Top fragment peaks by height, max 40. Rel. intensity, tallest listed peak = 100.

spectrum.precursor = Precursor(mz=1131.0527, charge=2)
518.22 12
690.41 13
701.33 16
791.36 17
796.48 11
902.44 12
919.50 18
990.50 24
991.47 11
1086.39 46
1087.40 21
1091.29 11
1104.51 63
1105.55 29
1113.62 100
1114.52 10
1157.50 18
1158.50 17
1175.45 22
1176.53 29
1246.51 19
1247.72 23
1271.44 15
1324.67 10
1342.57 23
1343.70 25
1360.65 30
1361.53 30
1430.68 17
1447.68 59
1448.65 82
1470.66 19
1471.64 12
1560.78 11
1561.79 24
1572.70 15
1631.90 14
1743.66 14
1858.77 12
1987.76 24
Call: AATDVATAISNAANAQTTADGAQK
Reliability: 99%
PTMs: none | Precursor error: -1.0 ppm | Share of listed intensity explained: 55% | Backbone bonds with an ion: 13 of 23 | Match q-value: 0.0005 | Precursor neutral mass: 2260.091 Da | Residues the ladder does not order: A1-T7, T18-A19, G21-K24
Fragment matches:
518.22 12 (y5)
690.41 13 (y7)
701.33 16 (b8)
791.36 17 (y8)
796.48 11 (b9-H2O)
902.44 12 (y9-NH3 or y19++)
919.50 18 (y9)
990.50 24 (y10)
991.47 11 (y10 13C)
1086.39 46 (n/a)
1087.40 21 (n/a)
1091.29 11 (n/a)
1104.51 63 (y11)
1105.55 29 (y11 13C)
1113.62 100 (n/a)
1114.52 10 (n/a)
1157.50 18 (b13 or y12-H2O)
1158.50 17 (n/a)
1175.45 22 (y12)
1176.53 29 (n/a)
1246.51 19 (y13)
1247.72 23 (n/a)
1271.44 15 (b14)
1324.67 10 (b15-H2O)
1342.57 23 (b15 or y14-H2O)
1343.70 25 (n/a)
1360.65 30 (y14)
1361.53 30 (y14 13C)
1430.68 17 (y15-NH3)
1447.68 59 (y15)
1448.65 82 (n/a)
1470.66 19 (b16)
1471.64 12 (b16 13C)
1560.78 11 (y16)
1561.79 24 (n/a)
1572.70 15 (n/a)
1631.90 14 (y17)
1743.66 14 (n/a)
1858.77 12 (b20)
1987.76 24 (n/a)

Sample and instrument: Proteolysis was carried out with trypsin. Spectra were acquired by CID fragmentation; the instrument was LTQ Orbitrap Velos. Fragment tolerance: 0.5 m/z.